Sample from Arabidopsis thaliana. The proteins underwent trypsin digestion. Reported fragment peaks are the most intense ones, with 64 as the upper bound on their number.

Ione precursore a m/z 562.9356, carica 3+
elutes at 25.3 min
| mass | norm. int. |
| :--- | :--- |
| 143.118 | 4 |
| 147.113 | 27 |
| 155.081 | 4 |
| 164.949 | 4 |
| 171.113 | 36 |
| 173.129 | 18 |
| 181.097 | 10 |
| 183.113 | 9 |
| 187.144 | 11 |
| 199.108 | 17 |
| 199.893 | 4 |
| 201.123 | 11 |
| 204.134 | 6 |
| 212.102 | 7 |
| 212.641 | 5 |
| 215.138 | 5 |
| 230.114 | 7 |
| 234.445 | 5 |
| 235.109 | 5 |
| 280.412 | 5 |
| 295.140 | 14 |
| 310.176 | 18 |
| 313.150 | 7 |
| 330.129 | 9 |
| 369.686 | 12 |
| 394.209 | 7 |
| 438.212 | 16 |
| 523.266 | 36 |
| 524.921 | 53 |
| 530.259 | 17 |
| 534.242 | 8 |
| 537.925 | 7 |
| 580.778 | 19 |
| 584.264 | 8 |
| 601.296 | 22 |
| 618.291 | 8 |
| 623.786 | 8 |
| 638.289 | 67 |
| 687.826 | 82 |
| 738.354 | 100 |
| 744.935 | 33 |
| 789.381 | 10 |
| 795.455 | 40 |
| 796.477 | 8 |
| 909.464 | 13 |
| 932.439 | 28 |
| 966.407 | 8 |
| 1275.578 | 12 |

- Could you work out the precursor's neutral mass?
  That works out to 1685.785 Da: (m/z − 1.00728) × 3.

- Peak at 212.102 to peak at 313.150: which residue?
  The peaks are 101.048 apart, matching threonine (T) with residue mass 101.048.

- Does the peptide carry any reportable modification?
  Modifications to report: none.

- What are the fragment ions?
  147.11 = y1 +K, 310.18 = y2 +Y, 530.26 = y4 +GY, 601.30 = y5 +A, 738.35 = y6 +H, 369.69 = y6++, 438.21 = y7++ +H, 932.44 = y8 +G, 523.27 = y9++ +L, 580.78 = y10++ +D, 1275.58 = y11 +D, 638.29 = y11++, 687.83 = y12++ +V, 524.92 = y14+++ +PT, 212.10 = b3 +GGP, 313.15 = b4 +T, 584.26 = y5-NH3, 295.14 = b4-H2O, 394.21 = b5-H2O, 143.12 = internal LG-CO, 155.08 = internal GP, 171.11 = internal LG, 173.13 = internal TV-CO, 181.10 = internal PT-H2O, 183.11 = internal TV-H2O, 199.11 = internal PT, 201.12 = internal TV, 330.13 = internal VDD

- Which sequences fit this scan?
  GGPTVDDLGHHAGYYK, confident